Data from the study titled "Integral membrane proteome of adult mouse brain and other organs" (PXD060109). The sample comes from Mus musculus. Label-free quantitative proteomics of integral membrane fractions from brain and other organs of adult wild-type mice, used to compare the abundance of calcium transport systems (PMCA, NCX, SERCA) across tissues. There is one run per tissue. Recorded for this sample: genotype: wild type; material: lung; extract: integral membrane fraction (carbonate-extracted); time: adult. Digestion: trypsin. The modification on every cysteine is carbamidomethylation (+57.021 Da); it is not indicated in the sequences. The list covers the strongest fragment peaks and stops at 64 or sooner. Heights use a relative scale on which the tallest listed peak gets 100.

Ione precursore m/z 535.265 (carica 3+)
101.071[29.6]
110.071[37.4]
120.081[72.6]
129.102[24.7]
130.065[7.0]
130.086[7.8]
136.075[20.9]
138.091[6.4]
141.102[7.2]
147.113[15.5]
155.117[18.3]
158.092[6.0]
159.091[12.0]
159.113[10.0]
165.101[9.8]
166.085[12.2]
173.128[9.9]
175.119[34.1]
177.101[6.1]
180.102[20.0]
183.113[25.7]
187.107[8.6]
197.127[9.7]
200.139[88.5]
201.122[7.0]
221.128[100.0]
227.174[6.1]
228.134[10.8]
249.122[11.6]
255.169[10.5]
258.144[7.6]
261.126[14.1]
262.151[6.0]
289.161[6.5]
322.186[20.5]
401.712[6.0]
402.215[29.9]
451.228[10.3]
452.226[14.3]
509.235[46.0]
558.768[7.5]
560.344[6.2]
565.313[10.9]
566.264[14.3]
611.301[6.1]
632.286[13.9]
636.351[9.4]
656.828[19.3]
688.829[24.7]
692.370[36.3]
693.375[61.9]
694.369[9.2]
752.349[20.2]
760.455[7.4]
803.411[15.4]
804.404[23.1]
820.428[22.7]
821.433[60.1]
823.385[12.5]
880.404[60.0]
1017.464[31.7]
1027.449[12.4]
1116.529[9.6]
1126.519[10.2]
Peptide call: NLLM[Oxidation]VHGAWNYNR (confidence 99%)
Elemental formula: C71H106N22O19S; Source protein: Phospholipid-transporting ATPase IA (Atp8a1, P70704); Residues the ladder does not order: N1-L2
Identified fragments:
m/z 200.139: a2
m/z 880.404: y7
m/z 509.235: y8++
m/z 110.071: H immonium
m/z 175.119: y1
m/z 1017.464: y8
m/z 688.829: y11++
m/z 136.075: Y immonium
m/z 752.349: y5
m/z 656.828: y11-CH4SO++
m/z 452.226: y3
m/z 566.264: y4
m/z 632.286: y10++
m/z 823.385: y6
m/z 159.091: W immonium
m/z 228.134: b2
m/z 1116.529: y9
m/z 558.768: y9++
m/z 289.161: y2
m/z 158.092: y1-NH3